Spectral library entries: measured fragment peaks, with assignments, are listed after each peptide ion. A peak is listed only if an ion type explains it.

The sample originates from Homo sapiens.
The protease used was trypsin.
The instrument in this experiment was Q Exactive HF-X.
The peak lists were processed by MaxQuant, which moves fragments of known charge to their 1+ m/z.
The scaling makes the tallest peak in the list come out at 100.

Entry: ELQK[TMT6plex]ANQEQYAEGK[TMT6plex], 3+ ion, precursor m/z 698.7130
101.071, 32 imm Q
102.055, 12 a1
136.076, 28 imm Y
186.088, 5 internal AN
201.088, 5 internal AE
207.113, 6 internal YA-CO
215.140, 27 a2
225.124, 11 b2-H2O
230.114, 3 internal QE-CO
230.171, 100 whole tag
235.109, 4 internal YA
240.099, 11 internal QE-H2O
242.151, 6 internal LQ
243.110, 9 internal NQ
243.135, 5 b2
258.109, 12 internal QE
292.130, 4 internal QY
314.147, 3 internal ANQ
353.183, 20 b3-H2O
368.157, 3 internal QEQ-H2O
372.152, 5 internal NQE
376.277, 21 y1
386.168, 3 internal QEQ
429.303, 6 internal K[TMT6plex]A
433.298, 86 y2
486.325, 13 internal QK[TMT6plex]
512.294, 6 b7-H2O^2+
543.347, 6 internal K[TMT6plex]AN
544.330, 11 y3-H2O
557.363, 4 internal QK[TMT6plex]A
562.342, 67 y3
599.410, 6 internal LQK[TMT6plex]
633.379, 81 y4
671.406, 10 internal QK[TMT6plex]AN
700.457, 7 a4
710.442, 32 b4-H2O
728.453, 19 b4
771.497, 5 a5
781.481, 11 b5-H2O
796.443, 52 y5
799.494, 11 b5
895.523, 6 b6-H2O
896.513, 4 b6-NH3
906.490, 6 y6-H2O
907.475, 12 y6-NH3
913.534, 14 b6
924.501, 12 y6
1024.567, 6 b7-NH3
1035.533, 3 y7-H2O
1041.593, 10 b7
1053.546, 6 y7
1152.619, 5 b8-H2O
1153.606, 3 b8-NH3
1170.638, 7 b8
1723.946, 3 y11
Match confidence: very strong, 99%